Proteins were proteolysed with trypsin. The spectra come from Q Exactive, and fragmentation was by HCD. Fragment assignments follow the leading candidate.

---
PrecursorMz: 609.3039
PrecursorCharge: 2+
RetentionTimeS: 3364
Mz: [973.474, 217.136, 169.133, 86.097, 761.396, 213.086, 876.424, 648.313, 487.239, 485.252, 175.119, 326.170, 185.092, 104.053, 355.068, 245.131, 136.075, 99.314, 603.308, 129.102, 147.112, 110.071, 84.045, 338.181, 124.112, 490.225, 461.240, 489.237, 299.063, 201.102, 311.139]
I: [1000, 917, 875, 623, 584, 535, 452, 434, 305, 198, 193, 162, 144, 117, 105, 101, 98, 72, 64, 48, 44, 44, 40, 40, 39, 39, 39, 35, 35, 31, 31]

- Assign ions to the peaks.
  m/z 175.119: y1
m/z 338.181: y2
m/z 485.252: y3
m/z 648.313: y4
m/z 761.396: y5
m/z 876.424: y6
m/z 973.474: y7
m/z 487.239: y7++
m/z 245.131: b2
m/z 217.136: a2
m/z 185.092: internal-PD-CO
m/z 213.086: internal-PD
m/z 311.139: internal-YF
m/z 326.170: internal-PDL
m/z 489.237: internal-PDLY
m/z 86.097: L/I immonium
m/z 104.053: M immonium
m/z 136.075: Y immonium

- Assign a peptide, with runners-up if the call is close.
  1. IMPDLYFYR | near certain, 99%

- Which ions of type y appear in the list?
  y1, y2, y3, y4, y5, y6 and y7.

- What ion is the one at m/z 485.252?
  m/z 485.252 corresponds to y3, i.e. the last 3 residues (FYR), charge 1+.

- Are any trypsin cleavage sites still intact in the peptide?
  None were missed.

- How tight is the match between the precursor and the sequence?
  Compared with the calculated m/z (609.3048), the error amounts to -1.5 ppm.